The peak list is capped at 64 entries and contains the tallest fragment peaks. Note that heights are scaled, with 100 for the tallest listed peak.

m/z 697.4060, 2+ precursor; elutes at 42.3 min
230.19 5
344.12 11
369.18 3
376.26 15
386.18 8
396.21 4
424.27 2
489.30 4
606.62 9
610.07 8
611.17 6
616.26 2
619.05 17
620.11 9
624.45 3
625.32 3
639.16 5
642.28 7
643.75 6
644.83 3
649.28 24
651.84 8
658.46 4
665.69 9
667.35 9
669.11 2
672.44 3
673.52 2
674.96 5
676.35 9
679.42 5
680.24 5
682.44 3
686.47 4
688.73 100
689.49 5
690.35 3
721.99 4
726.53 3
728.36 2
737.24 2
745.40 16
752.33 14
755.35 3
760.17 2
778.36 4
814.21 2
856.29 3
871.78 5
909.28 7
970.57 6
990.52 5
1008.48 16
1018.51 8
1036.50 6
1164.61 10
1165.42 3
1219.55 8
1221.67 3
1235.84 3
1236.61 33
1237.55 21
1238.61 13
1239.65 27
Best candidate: (tmt)-RVMEC(cam)LK(tmt)
Conf.: 0.99
Calculated mass: 1392.7987 Da
Mass error: -0.9 ppm
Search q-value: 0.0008
Protein: Vacuolar protein sorting-associated protein 35 (VPS35, Q96QK1)
Location: 695-701
Species: Homo sapiens
Order not fixed by the main ion series: V2-M3
Interpreted peaks: prec-18^2+ = 688.73, y3 = 649.28, b4 = 745.40, y6 = 1008.48, y1 = 376.26, b6 = 1018.51, b1 = 386.18, y2 = 489.30, y4 = 778.36, b4-17 = 728.36, b3 = 616.26

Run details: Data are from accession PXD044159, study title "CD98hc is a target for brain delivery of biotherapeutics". Sample species: Homo sapiens. The digesting enzyme was trypsin. Instrument: Orbitrap Fusion; fragmentation: CID. Fragment masses are of low resolution, good to about 0.5 m/z.